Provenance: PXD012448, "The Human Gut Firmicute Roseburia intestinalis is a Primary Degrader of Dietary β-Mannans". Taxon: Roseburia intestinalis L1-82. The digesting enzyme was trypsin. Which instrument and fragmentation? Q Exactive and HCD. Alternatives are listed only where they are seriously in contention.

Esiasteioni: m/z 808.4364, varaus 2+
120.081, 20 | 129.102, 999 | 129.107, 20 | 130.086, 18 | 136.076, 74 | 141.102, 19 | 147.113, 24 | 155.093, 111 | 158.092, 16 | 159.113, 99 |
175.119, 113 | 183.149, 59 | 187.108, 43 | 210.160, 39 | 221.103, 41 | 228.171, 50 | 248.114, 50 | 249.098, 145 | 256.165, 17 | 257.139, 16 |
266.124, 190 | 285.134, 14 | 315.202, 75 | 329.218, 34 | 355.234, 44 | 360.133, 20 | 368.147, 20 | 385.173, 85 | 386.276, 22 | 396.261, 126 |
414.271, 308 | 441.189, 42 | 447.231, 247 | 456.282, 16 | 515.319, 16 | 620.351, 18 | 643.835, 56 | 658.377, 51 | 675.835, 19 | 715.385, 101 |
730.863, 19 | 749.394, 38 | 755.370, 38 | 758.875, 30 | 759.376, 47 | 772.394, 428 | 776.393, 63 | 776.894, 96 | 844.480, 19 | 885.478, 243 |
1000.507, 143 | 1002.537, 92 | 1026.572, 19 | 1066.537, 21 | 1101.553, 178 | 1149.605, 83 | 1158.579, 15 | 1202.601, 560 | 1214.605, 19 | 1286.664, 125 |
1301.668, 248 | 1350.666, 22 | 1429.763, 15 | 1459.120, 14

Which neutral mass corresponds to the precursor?
Using (m/z − 1.00728) × 2, the mass is 1614.858 Da.

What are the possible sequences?
SVKVTTDIPLDSNAR (firm, 99%)

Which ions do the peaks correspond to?
175.119 [y1] | 447.231 [y4] | 772.394 [y7] | 885.478 [y8] | 1000.507 [y9] | 1101.553 [y10] | 1202.601 [y11] | 1301.668 [y12] | 1429.763 [y13] | 715.385 [y13++] | 187.108 [b2] | 315.202 [b3] | 414.271 [b4] | 515.319 [b5] | 844.480 [b8] | 158.092 [y1-NH3] | 755.370 [y7-NH3] | 396.261 [b4-H2O] | 159.113 [a2] | 386.276 [a4] | 228.171 [internal VK] | 329.218 [internal KVT]

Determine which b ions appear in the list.
b2, b3, b4, b5 and b8.

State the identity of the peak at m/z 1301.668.
Peak m/z 1301.668 -> y12: the last 12 residues (VTTDIPLDSNAR), charge 1+.